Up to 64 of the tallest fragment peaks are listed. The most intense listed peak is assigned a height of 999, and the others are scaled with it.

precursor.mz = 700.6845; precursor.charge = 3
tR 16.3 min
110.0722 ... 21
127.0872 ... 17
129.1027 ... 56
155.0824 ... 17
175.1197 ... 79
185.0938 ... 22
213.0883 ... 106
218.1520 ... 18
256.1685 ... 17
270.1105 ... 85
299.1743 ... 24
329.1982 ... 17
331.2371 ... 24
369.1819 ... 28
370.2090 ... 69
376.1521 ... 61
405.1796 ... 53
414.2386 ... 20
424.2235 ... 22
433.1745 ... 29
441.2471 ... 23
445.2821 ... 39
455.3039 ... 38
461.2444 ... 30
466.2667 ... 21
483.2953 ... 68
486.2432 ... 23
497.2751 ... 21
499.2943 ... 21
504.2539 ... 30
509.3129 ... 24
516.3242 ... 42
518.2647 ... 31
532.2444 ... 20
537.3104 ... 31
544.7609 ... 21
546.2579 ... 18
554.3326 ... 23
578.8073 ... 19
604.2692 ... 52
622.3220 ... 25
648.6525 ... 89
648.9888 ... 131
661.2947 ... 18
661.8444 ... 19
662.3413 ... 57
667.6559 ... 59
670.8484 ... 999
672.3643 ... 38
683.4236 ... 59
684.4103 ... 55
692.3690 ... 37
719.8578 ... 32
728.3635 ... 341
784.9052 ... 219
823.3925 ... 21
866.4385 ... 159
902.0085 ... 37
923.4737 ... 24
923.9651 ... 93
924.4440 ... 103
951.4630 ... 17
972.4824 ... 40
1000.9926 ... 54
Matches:
* VGPDYIDPSYHAAATGRPGR (firm)
Modifications: none
Molecular formula: C92H138N28O29
Explained intensity: 69%
Source protein: Cobyrinate a,c-diamide synthase (cbiA, A0A8S0WZD9)
Organism: Acididesulfobacillus acetoxydans
Measured neutral mass: 2099.032 Da
Explained peaks:
110.0722 imm H
127.0872 internal GP-CO
129.1027 a2
155.0824 internal GP
175.1197 y1
185.0938 internal PS
213.0883 internal PD
270.1105 internal GPD
329.1982 y3
369.1819 b4
376.1521 internal PDY
433.1745 internal GPDY
497.2751 y10++
532.2444 b5
578.8073 y11++
604.2692 internal PDYID
622.3220 y12++
648.6525 y18+++
648.9888 y18+++ isotope
661.8444 y13-H2O++
662.3413 y13-NH3++
670.8484 y13++
719.8578 y14-NH3++
728.3635 y14++
784.9052 y15++
866.4385 y16++
972.4824 y18++
1000.9926 y19++

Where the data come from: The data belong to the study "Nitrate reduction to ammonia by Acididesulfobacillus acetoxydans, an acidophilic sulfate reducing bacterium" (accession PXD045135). Sample: Acididesulfobacillus acetoxydans. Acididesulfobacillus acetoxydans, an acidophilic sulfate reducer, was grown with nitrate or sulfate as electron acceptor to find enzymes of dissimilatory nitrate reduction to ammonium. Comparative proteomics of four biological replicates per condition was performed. Sample details: strain: DSM 29876; material: cells; medium: anoxic basal medium with glycerol and yeast extract; time: mid-exponential phase; treatment: sulfate as electron acceptor (20 mM sulfate). Digested with trypsin. Instrument: Orbitrap Exploris 480, HCD.